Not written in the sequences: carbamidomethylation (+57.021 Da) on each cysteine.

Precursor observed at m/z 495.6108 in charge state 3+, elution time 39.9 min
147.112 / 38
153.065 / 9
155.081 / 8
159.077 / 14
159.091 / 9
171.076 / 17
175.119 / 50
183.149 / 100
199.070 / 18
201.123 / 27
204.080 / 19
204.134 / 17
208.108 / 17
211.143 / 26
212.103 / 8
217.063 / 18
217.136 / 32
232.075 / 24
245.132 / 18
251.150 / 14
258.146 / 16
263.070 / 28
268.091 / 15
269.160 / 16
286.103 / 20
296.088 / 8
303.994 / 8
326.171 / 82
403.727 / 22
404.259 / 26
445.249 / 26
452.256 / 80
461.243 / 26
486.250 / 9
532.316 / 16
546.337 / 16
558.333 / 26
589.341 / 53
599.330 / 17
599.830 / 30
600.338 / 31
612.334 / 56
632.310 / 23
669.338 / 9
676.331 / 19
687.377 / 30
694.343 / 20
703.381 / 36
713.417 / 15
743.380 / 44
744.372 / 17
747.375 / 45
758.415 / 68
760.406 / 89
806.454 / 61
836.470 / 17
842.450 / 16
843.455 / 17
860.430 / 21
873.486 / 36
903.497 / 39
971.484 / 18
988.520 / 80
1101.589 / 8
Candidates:
  GTKPIDLGNGQTRK (0.99)
Modified residues: none | Precursor error: -0.1 ppm | Intensity explained: 36% | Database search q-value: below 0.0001 | Organism: Homo sapiens | Precursor neutral mass: 1483.811 Da | Stretches of unproven order: G1-T2, T12-R13
Marked peaks: 147.112 y1+; 404.259 y3+; 532.316 y4+; 589.341 y5+; 703.381 y6+; 760.406 y7+; 873.486 y8+; 988.520 y9+; 1101.589 y10+; 599.830 y11++; 159.077 b2+; 612.334 b6+; 258.146 y4-NH3++; 743.380 y7-NH3+; 971.484 y9-NH3+; 486.250 y9-NH3++; 269.160 b3-H2O+; 326.171 int PID

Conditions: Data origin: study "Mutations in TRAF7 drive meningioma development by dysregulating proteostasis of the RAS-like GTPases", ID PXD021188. Organism of origin: Homo sapiens. Recorded for this sample: material: primary meningeal cells; extract: tryptic digest, total proteome. Cleaved with trypsin. Mass spectrometer used: Q Exactive HF.